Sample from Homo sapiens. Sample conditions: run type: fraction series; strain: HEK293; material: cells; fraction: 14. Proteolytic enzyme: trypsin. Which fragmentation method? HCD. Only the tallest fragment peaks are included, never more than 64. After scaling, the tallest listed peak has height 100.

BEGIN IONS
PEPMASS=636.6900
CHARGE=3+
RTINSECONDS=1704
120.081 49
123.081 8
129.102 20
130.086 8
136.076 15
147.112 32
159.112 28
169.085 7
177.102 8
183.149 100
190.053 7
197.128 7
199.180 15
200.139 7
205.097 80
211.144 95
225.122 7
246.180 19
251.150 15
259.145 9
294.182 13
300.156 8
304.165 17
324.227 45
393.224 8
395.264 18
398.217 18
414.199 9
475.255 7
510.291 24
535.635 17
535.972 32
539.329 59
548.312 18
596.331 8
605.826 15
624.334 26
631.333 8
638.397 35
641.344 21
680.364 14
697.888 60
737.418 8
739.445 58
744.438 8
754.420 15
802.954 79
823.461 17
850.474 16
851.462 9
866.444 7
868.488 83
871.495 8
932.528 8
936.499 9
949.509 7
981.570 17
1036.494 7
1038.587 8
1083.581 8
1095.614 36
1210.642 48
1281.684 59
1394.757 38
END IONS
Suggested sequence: FGVPIIADGGIQ[Deamidated]TVGHVVK
ID confidence: 0.99
Competing matches: n/a
PTMs: deamidation on Q12
Chemical formula: C88H142N22O25
Calculated mass: 1907.0516 Da
Mass error: -1.8 ppm
Share of listed intensity explained: 80%
Cleavages seen: 15 of 18
Protein's organism: Homo sapiens
Order not fixed by the main ion series: F1-G2, G15-V17
Assigned peaks: F immonium at 120.081, y1-H2O at 129.102, y1-NH3 at 130.086, y1 at 147.112, a2 at 177.102, internal-PI-CO at 183.149, internal-VP at 197.128, b2 at 205.097, internal-PI at 211.144, y2 at 246.180, internal-IAD at 300.156, b3 at 304.165, internal-PII at 324.227, internal-VGHV at 393.224, internal-PIIA at 395.264, internal-PIIAD at 510.291, y16³⁺ at 535.635, y16³⁺ iso1 at 535.972, y5 at 539.329, y11²⁺ at 548.312, y12²⁺ at 605.826, y6 at 638.397, y13²⁺ at 641.344, y14²⁺ at 697.888, y7 at 739.445, y15²⁺ at 754.420, y16²⁺ at 802.954, y8-H2O at 850.474, y8-NH3 at 851.462, y8 at 868.488, y9 at 981.570, y10 at 1038.587, y11 at 1095.614, y12 at 1210.642, y13 at 1281.684, y14 at 1394.757